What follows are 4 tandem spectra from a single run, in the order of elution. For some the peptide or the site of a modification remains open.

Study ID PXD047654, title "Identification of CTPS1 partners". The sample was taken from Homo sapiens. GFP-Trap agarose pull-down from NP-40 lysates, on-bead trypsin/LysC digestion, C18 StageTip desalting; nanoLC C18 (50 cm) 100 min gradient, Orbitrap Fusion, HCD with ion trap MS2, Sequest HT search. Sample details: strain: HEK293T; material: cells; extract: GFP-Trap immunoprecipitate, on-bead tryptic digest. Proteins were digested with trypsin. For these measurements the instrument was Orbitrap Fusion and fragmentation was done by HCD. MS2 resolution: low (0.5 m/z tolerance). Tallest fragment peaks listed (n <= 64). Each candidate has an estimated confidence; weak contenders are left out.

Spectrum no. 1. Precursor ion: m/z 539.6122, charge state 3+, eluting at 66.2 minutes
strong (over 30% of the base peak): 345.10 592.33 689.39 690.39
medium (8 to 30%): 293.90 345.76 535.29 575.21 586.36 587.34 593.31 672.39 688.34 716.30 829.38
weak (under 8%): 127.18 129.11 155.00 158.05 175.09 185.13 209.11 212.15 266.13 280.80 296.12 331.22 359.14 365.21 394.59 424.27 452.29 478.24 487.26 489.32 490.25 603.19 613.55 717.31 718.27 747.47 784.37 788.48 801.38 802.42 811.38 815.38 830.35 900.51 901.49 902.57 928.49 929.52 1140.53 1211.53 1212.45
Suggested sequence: LC[Trioxidation]SAHGVLVPGGFGVR
P(correct): 80%
Ions assigned: 175.09: y1, 331.22: y3, 478.24: y4, 535.29: y5, 592.33: y6, 689.39: y7, 345.10: y7^2+, 788.48: y8, 901.49: y9, 716.30: b7, 829.38: b8, 928.49: b9, 672.39: b14^2+, 575.21: y6-17, 811.38: b8-18, 688.34: a7, 593.31: y6 13C, 690.39: y7 13C, 717.31: b7 13C, 830.35: b8 13C, 902.57: y9 13C, 929.52: b9 13C

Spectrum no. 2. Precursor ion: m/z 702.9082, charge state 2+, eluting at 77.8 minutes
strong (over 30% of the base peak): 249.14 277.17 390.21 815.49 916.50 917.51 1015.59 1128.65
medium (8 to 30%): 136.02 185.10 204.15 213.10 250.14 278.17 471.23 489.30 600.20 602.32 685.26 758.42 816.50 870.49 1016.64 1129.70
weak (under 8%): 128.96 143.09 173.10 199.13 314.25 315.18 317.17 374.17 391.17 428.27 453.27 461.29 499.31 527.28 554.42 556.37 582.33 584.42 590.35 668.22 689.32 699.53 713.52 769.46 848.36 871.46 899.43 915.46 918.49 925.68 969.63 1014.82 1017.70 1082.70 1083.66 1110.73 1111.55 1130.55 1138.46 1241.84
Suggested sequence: YILVTGGVIS[Formyl]GIGK
P(correct): 85%
PTMs: formylation on S10
Ions assigned: 204.15: y2, 317.17: y3, 374.17: y4, 602.32: y6, 758.42: y8, 815.49: y9, 916.50: y10, 1015.59: y11, 1128.65: y12, 1241.84: y13, 277.17: b2, 390.21: b3, 590.35: b5, 584.42: y6-18, 899.43: y10-17, 499.31: y11-18^2+, 1110.73: y12-18, 1111.55: y12-17, 249.14: a2, 461.29: a4, 471.23: y5-18 or b4-18, 489.30: y5 or b4, 391.17: b3 13C, 816.50: y9 13C, 917.51: y10 13C, 1016.64: y11 13C, 1129.70: y12 13C

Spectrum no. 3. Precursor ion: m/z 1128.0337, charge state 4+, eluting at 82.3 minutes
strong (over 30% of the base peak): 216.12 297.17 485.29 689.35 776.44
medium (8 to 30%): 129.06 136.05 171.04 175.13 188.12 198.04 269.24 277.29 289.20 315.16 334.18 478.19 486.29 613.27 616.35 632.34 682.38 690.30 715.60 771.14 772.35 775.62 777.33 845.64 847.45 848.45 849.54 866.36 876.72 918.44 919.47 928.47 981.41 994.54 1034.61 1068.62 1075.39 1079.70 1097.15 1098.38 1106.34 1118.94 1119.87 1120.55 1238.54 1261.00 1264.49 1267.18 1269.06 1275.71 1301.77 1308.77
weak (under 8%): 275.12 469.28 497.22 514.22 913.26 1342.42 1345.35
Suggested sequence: no peptide assigned

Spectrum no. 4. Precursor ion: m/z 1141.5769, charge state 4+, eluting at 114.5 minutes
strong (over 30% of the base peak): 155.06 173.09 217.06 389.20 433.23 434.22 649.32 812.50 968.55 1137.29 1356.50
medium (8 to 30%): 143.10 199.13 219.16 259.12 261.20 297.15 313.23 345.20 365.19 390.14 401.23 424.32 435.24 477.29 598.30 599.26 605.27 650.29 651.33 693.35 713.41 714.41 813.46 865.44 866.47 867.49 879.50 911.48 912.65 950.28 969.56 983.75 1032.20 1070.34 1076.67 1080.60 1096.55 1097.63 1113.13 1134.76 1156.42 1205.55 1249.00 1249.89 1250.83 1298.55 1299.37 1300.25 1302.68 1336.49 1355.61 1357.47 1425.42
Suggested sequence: ISMFCHVEPEQVICVHDVSSIYRVPLLLEEQ[Deamidated]GVVDYFLR
P(correct): 60%
Not ruled out: ISMFCHVEPEQVICVHDVSSIYRVPLLLEEQGVVDYFLR isolated at M+1, probability 20%
Ions assigned for the first candidate: 435.24: y3, 598.30: y4, 713.41: y5, 812.50: y6, 911.48: y7, 968.55: y8, 1097.63: y9, 1355.61: y11, 1205.55: y20^2+, 1356.50: y23^2+, 950.28: y24^3+, 1080.60: y9-17, 173.09: a2, 1137.29: precursor-18^4+, 599.26: y4 13C, 714.41: y5 13C, 813.46: y6 13C, 969.56: y8 13C